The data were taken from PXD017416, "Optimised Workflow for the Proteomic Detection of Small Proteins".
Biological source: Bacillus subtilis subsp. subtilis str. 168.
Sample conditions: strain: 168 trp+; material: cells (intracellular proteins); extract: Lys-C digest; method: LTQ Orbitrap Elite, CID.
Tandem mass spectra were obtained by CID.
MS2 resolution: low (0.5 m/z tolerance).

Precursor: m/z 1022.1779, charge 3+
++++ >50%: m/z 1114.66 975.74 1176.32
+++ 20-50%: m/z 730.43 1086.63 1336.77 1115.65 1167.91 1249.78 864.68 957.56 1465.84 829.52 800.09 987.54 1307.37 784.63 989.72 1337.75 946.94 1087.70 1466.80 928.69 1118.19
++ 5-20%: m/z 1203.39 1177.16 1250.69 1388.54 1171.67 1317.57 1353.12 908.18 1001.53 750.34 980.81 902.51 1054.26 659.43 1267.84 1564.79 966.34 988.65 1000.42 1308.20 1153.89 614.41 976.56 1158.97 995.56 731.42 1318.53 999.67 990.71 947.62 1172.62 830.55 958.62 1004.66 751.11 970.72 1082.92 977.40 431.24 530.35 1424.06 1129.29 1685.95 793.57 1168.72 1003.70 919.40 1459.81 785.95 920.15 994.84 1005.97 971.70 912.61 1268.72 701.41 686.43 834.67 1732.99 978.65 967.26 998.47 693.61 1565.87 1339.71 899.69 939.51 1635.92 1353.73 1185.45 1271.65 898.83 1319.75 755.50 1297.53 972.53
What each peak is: 431.24 y5 | 530.35 y6 | 659.43 y7 | 730.43 y8 | 731.42 y8 iso1 | 829.52 y9 | 830.55 y9 iso1 | 864.68 b16++ | 899.69 b17-H2O++ | 939.51 y10-H2O | 946.94 y18++ | 957.56 y10 | 958.62 y10 iso1 | 975.74 y19++ | 998.47 b9-H2O | 1086.63 y11 | 1087.70 y11 iso1 | 1167.91 b21++ | 1249.78 y12 | 1250.69 y12 iso1 | 1317.57 b24++ | 1336.77 y13 | 1337.75 y13 iso1 | 1459.81 b28++ | 1465.84 y14 | 1466.80 y14 iso1 | 1564.79 y15 | 1565.87 y15 iso1 | 1635.92 y16
Proposed peptides:
1. IGDGEQRFIVGPC(cam)AVESYEQVAEVAAAAK - more likely than not, 65%
2. IGDGQQRFIVGPC(cam)AVESYEQVAEVAAAAK with an M+1 precursor - less likely, 20%
The fragments do not clearly separate these candidates.
Observed mass: 3063.512 Da